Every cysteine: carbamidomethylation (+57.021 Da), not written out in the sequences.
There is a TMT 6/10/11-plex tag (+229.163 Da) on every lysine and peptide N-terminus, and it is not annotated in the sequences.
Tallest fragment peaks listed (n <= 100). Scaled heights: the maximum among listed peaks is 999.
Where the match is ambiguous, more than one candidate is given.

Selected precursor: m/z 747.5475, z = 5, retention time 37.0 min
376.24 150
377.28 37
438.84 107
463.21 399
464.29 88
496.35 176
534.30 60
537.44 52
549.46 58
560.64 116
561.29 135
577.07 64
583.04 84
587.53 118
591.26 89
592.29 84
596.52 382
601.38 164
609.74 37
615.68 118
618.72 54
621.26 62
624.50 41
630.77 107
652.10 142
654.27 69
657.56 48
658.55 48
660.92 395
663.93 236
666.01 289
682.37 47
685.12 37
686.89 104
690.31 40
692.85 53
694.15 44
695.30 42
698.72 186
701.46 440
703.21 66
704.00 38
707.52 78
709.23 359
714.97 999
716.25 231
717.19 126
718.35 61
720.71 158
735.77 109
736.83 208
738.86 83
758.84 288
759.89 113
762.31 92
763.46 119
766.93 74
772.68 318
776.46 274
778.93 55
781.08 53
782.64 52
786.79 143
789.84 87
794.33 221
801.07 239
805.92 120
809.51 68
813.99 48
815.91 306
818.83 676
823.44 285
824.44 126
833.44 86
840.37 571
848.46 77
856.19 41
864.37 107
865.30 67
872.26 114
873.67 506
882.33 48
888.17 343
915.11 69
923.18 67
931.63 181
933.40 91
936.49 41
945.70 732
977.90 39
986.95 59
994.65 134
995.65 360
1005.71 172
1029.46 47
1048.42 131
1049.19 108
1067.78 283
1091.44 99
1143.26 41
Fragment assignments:
- 376.24: y1
- 463.21: y2
- 534.30: y3
- 591.26: y4
- 496.35: y7^2
- 596.52: y9^2
- 660.92: y10^2
- 873.67: y13^2
- 587.53: b1
- 601.38: b6^2
- 666.01: b7^2
- 701.46: b8^2
- 823.44: b10^2
- 945.70: b12^2
- 931.63: y15-H3PO4^2
- 1029.46: b14-H3PO4^2
- 658.55: a2
- 888.17: b11^2 or y21^3
- 377.28: y1 M+1
- 464.29: y2 M+1
Candidate: KVEEEQEADEEDVS(+79.97)EEEAEDREGASK (secure, 99%)
PTMs: phosphorylation on S14; Error: +0.7 ppm; Bond coverage: 14 of 25; Measured neutral mass: 3732.701 Da; Residues the ladder does not order: V2-Q6, D9-E10, E11-D12, S14-E16, A18-E19, D20-E22

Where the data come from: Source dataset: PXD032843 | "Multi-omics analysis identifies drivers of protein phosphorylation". Sample organism: Mus musculus. Conditions of this sample: strain: Collaborative Cross strains (mixed in multiplex); material: liver; treatment: fasted 6 hours; extract: Fe-NTA phosphopeptide enrichment; multiplexed samples: male and female mice of 58 Collaborative Cross strains plus pooled reference. Digest: trypsin. Method used for fragmentation: CID. The fragment scans are low resolution (about ±0.5 m/z).